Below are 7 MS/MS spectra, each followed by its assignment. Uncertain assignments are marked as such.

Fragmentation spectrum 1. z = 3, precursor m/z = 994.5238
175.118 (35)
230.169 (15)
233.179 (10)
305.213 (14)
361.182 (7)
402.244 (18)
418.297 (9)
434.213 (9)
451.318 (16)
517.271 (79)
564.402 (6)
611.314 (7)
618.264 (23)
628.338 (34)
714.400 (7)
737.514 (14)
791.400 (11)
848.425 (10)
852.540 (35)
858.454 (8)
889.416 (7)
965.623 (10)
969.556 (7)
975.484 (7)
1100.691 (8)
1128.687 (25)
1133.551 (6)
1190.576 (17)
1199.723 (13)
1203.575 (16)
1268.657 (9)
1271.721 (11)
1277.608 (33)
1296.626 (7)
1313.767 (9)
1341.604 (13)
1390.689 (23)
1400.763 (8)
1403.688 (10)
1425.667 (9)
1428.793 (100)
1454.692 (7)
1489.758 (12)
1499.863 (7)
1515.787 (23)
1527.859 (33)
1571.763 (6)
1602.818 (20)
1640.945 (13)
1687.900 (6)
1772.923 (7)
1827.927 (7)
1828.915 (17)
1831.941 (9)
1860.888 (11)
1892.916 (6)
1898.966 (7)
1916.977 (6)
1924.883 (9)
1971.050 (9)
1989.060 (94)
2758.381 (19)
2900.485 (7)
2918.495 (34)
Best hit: [+304.2071]-K[+304.2071]DLYANN[+0.9840]VLSGGTTM[+15.9949]YPGIADR [fairly confident]
Elemental formula: C118[13C]14H211N29[15N]4O42S; Intensity explained: 45%; Stretches of unproven order: S10-M15, P17-I19, A20-D21
Fragment ions:
175.12 y1
305.21 tag ion
361.18 y3
611.31 y6-NH3
628.34 y6
737.51 b1
791.40 y7
852.54 b2
965.62 b3
975.48 y9-CH4SO
1100.69 a4
1128.69 b4
1133.55 y11-CH4SO
1190.58 y12-CH4SO
1199.72 b5
1277.61 y13-CH4SO
1313.77 b6
1341.60 y13
1390.69 y14-CH4SO
1428.79 b7
1454.69 y14
1489.76 y15-CH4SO
1499.86 a8
1527.86 b8
1640.95 b9

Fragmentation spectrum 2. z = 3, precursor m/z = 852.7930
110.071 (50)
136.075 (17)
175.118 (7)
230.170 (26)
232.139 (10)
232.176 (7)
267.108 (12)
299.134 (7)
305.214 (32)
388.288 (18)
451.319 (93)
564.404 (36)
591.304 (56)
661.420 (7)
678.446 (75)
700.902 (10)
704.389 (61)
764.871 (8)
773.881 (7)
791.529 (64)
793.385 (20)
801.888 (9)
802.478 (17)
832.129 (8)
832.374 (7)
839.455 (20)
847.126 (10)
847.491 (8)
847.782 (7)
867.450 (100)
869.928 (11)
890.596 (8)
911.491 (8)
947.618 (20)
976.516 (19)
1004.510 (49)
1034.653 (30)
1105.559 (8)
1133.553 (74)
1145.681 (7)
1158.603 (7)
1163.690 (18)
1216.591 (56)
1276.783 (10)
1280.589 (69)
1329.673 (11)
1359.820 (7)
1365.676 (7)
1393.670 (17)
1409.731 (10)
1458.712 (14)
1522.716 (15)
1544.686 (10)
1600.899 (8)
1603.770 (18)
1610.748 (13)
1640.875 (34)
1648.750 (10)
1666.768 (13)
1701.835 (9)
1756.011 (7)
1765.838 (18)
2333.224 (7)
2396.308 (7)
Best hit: [+304.2071]-GNDLYHEM[+15.9949]IESGVINLK[+304.2071] [confident]
Elemental formula: C100[13C]14H184N24[15N]4O35S; Intensity explained: 77%; Protein match: ATP synthase F(1) complex catalytic subunit beta, mitochondrial (Atp5f1b, P56480); Taxon: Mus musculus; Cleavage: one end was not made by the enzyme; Stretches of unproven order: G1-D3
Fragment ions:
110.07 imm(H)
136.08 imm(Y)
267.11 int. HE
305.21 tag ion
451.32 y1
564.40 y2
591.30 b3
661.42 y3-NH3
678.45 y3
704.39 b4
791.53 y4
839.46 a5
867.45 b5
890.60 y5
947.62 y6
976.52 a6
1004.51 b6
1034.65 y7
1105.56 a7
1133.55 b7
1145.68 y8-H2O
1163.69 y8
1216.59 b8-CH4SO
1276.78 y9
1280.59 b8
1329.67 b9-CH4SO
1359.82 y10-CH4SO
1365.68 a9
1393.67 b9
1458.71 b10-CH4SO
1522.72 b10
1648.75 b12-H2O
1666.77 b12
1701.84 b13-CH4SO
1765.84 b13

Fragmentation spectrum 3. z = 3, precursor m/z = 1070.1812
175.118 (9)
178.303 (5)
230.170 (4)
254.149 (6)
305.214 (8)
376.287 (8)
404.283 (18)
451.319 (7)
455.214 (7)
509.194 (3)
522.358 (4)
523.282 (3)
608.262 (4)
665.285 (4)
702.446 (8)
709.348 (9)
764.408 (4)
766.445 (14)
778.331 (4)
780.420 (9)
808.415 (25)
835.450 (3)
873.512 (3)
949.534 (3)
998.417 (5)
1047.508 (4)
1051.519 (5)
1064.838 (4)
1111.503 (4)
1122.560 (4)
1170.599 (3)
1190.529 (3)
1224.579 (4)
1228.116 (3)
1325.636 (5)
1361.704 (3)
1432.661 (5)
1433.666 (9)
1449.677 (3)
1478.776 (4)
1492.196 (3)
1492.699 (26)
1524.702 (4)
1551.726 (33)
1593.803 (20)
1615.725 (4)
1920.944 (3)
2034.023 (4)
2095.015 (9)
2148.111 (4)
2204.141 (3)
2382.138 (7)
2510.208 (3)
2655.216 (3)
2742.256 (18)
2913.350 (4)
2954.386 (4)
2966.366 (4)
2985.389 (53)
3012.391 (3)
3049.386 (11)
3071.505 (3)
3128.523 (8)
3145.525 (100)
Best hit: [+304.2071]-VSGSEASEALSRDPETLLGYSM[+15.9949]VGC[+45.9877]QR [fairly confident]
Protein match: Fatty acid synthase (Fasn, P19096); Taxon: Mus musculus
Fragment ions:
175.12 y1
305.21 tag ion
376.29 a1
404.28 b1
509.19 y4
608.26 y5
764.41 b5
778.33 y7-CH4SO
835.45 b6
998.42 y9-CH4SO
1051.52 b8
1111.50 y10-CH4SO
1122.56 b9
1224.58 y11-CH4SO
1325.64 y12-CH4SO
1478.78 b12
1551.73 y14-CH4SO
1593.80 b13
1615.73 y14
1920.94 b16
2034.02 b17
2204.14 b19

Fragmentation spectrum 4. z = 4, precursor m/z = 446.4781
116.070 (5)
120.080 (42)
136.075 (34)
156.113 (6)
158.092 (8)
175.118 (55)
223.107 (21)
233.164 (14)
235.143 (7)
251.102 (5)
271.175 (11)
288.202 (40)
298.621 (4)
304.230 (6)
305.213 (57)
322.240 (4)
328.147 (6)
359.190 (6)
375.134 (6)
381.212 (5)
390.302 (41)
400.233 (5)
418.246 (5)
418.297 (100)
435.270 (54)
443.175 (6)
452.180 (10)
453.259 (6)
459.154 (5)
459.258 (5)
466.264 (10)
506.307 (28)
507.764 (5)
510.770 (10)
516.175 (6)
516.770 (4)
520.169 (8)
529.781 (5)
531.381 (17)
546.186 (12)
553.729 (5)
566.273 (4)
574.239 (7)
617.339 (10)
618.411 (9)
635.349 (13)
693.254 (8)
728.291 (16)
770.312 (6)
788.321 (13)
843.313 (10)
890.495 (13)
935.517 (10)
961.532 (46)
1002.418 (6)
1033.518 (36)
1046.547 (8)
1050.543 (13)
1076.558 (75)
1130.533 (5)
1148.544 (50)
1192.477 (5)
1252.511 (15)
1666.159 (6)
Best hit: [+304.2071]-LLSYVDDEAFIR and a calcium ion in place of two protons (+37.947 Da), position not fixed by the fragments [fairly confident]
Fragment ions:
120.08 imm(F)
136.08 imm(Y)
158.09 y1-NH3
175.12 y1
223.11 int. SY-CO
251.10 int. SY
271.18 y2-NH3
288.20 y2
305.21 tag ion
390.30 a1
418.25 y3-NH3
418.30 b1
435.27 y3
443.18 y7-H2O 2+
452.18 y7 2+
506.31 y4
531.38 b2
574.24 y9-H2O 2+
617.34 y5-H2O
618.41 b3
635.35 y5
1002.42 y8
1033.52 b6
1130.53 b7-H2O
1148.54 b7
1252.51 y10

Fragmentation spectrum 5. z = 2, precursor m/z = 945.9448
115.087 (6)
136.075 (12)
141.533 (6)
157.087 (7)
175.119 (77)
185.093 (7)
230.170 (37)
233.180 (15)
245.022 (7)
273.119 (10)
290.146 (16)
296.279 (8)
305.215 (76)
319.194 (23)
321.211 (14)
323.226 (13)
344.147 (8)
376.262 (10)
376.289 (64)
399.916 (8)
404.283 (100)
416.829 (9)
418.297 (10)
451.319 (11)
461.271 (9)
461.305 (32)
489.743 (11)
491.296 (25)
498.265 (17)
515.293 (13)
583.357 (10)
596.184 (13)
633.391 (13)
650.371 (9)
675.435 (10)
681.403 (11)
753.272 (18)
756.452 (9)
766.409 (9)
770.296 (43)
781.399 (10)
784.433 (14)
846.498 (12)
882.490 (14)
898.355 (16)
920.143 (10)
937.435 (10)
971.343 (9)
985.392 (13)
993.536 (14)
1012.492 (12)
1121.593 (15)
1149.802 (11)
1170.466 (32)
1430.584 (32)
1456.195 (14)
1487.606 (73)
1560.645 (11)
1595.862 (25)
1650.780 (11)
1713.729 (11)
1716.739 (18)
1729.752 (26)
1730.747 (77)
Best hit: [+304.2071]-VGPYGQSQPSC[+45.9877]FDR [fairly confident]
Protein match: Reactive oxygen species modulator 1 (Romo1, P60603); Taxon: Mus musculus
Fragment ions:
136.08 imm(Y)
175.12 y1
185.09 int. PS
273.12 y2-NH3
290.15 y2
305.22 tag ion
376.29 a1
404.28 b1
461.31 b2
596.18 int. PSC[+45.9877]FD
753.27 y6-NH3
770.30 y6
898.36 y7
937.44 parent-NH3 2+
985.39 y8
993.54 b7
1121.59 b8
1170.47 y10
1430.58 y12
1487.61 y13

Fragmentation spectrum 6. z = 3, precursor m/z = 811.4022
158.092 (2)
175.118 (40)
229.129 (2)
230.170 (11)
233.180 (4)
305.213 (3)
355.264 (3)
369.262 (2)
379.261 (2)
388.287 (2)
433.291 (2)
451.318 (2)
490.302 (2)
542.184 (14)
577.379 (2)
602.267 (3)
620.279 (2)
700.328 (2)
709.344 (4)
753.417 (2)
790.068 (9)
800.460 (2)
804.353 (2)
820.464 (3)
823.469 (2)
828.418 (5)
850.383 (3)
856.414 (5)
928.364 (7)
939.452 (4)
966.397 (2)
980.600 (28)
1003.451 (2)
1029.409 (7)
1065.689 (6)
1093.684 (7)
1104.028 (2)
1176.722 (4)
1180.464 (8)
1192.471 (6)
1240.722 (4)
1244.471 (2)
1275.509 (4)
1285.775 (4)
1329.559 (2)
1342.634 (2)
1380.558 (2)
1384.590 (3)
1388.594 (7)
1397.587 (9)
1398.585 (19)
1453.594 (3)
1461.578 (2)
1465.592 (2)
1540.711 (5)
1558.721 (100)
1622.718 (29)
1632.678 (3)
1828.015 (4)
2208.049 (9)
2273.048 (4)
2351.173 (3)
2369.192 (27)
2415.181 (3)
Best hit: [+304.2071]-K[+304.2071]GADIM[+15.9949]YTGTLDC[+45.9877]W[+31.9898]R [tentative]
Fragment ions:
158.09 y1-NH3
175.12 y1
305.21 tag ion
369.26 b1 2+
433.29 b3 2+
542.18 y3
790.07 parent-CH4SO 3+
928.36 y7
980.60 b4
1029.41 y8
1065.69 a5
1093.68 b5
1176.72 b6-CH4SO
1192.47 y9
1240.72 b6
1275.51 y10-CH4SO
1388.59 y11-CH4SO

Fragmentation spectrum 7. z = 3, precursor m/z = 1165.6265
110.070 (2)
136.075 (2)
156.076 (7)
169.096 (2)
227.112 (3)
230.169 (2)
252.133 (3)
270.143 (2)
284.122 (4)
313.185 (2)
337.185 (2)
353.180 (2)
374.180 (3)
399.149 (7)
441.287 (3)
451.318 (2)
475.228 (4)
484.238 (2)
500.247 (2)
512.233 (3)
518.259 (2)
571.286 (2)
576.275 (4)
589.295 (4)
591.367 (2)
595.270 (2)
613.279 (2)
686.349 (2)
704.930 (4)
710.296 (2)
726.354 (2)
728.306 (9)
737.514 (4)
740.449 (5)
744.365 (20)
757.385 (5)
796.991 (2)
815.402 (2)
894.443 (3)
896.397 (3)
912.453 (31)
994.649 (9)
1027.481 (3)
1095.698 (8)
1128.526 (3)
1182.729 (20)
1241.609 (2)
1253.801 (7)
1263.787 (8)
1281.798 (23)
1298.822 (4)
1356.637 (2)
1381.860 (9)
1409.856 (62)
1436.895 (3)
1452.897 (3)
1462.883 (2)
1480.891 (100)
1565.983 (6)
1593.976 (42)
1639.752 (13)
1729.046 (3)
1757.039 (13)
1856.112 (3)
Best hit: [+304.2071]-K[+304.2071]GSITSVQAIYVPADDLTDPAPATTFAH [confident]
Elemental formula: C145[13C]14H250N34[15N]4O49; Intensity explained: 89%; Protein match: ATP synthase F(1) complex catalytic subunit beta, mitochondrial (Atp5f1b, P56480); Taxon: Mus musculus; Cleavage: one end was not made by the enzyme; Stretches of unproven order: G2-S3, P13-D15, P22-A23
Fragment ions:
110.07 imm(H)
136.08 imm(Y)
156.08 y1
169.10 int. PA
227.11 y2
252.13 int. PAT-H2O
270.14 int. PAT
284.12 int. PAD
313.19 int. QAI
337.19 int. PAPA
374.18 y3
399.15 int. PADD
441.29 b3 2+
475.23 y4
512.23 int. PADDL
518.26 int. PATTF
576.28 y5
589.30 int. PATTFA
613.28 int. PADDLT
726.35 y7-H2O
737.51 b1
744.37 y7
815.40 y8
894.44 y9-H2O
912.45 y9
994.65 b4
1027.48 y10
1095.70 b5
1128.53 y11
1182.73 b6
1241.61 y12
1253.80 a7
1263.79 b7-H2O
1281.80 b7
1356.64 y13
1381.86 a8
1409.86 b8
1452.90 a9
1462.88 b9-H2O
1480.89 b9
1565.98 a10
1593.98 b10
1639.75 y16
1729.05 a11
1757.04 b11
1856.11 b12

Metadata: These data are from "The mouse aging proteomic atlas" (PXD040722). Sample origin: Mus musculus. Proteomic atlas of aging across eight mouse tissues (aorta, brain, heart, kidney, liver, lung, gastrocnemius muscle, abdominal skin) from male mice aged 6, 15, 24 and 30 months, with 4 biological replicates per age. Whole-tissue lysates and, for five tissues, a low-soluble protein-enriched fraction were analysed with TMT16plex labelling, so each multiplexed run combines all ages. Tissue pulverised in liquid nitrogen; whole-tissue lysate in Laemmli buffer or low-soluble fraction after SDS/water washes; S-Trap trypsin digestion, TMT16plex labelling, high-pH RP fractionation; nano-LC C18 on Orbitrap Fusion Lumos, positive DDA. Proteolysis: trypsin. Spectra from Orbitrap Fusion Lumos.